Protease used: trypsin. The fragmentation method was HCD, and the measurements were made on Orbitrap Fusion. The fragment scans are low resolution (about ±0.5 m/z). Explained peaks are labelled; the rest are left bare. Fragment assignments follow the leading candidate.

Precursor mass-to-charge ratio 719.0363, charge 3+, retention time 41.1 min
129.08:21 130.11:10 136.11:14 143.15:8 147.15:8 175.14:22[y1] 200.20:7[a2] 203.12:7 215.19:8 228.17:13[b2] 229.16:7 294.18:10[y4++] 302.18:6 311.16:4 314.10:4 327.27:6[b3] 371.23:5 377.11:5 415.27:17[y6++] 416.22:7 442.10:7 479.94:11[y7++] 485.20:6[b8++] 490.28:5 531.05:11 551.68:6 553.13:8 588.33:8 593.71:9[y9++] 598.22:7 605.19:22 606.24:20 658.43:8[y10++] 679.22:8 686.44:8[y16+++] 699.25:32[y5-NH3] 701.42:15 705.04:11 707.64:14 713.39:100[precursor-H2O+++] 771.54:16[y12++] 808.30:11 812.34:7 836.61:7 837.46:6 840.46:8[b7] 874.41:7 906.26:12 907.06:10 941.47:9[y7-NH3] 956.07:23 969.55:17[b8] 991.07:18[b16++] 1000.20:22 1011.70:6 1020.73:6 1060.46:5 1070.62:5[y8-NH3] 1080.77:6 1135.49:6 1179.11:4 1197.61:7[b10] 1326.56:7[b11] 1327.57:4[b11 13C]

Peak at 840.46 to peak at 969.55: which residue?
The residue matching the gap of 129.09 is glutamate (E), residue mass 129.04.

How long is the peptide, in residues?
17 amino acid residues.

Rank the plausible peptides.
VQVRMPEEVEELEQQRR
Reliability: 0.99
Runners-up: none close

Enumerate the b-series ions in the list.
b2, b3, b7, b8, b10, b11 and b16.

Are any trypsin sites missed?
It contains 2, located after R4 and R16.

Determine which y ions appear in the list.
y1, y4, y6, y7, y9, y10, y12 and y16.

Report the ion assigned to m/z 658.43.
The signal at m/z 658.43 is annotated y10++: the last 10 residues (EVEELEQQRR), charge 2+.